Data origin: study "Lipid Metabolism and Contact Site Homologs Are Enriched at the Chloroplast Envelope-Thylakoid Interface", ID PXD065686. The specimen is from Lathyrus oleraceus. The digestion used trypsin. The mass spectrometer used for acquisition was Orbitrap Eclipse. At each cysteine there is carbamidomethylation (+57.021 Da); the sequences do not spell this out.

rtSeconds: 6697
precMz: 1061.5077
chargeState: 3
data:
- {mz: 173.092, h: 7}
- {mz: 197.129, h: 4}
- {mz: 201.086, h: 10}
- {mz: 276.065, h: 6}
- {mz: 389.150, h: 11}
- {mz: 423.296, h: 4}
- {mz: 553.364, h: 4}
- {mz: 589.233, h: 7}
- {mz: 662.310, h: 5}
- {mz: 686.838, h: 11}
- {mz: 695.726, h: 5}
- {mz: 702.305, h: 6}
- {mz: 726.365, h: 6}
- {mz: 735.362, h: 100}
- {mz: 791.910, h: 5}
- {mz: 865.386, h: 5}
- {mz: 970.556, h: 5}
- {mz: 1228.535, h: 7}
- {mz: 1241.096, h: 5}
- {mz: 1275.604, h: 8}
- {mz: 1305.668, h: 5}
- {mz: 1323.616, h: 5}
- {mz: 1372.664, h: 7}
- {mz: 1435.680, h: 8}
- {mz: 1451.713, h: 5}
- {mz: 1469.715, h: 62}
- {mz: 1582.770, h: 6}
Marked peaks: 662.31 -> y6; 1275.60 -> y12; 1372.66 -> y13 +P; 686.84 -> y13^2; 1469.72 -> y14 +P; 735.36 -> y14^2; 1582.77 -> y15 +I; 791.91 -> y15^2; 1241.10 -> y23^2; 201.09 -> b2 +AE; 589.23 -> b5 +ICD; 702.31 -> b6 +I; 865.39 -> b7 +Y; 1228.54 -> b10 +SEF; 1451.71 -> y14-H2O; 726.37 -> y14-H2O^2; 173.09 -> a2; 276.07 -> CD internal; 389.15 -> ICD internal
Sequence: AEICDIYSEFVSSVIPPGGEELKGDEVDK, 0.90
Chemical formula: C139H216N32O51S
Precursor mass error: -0.0 ppm
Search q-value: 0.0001
Observed mass: 3181.501 Da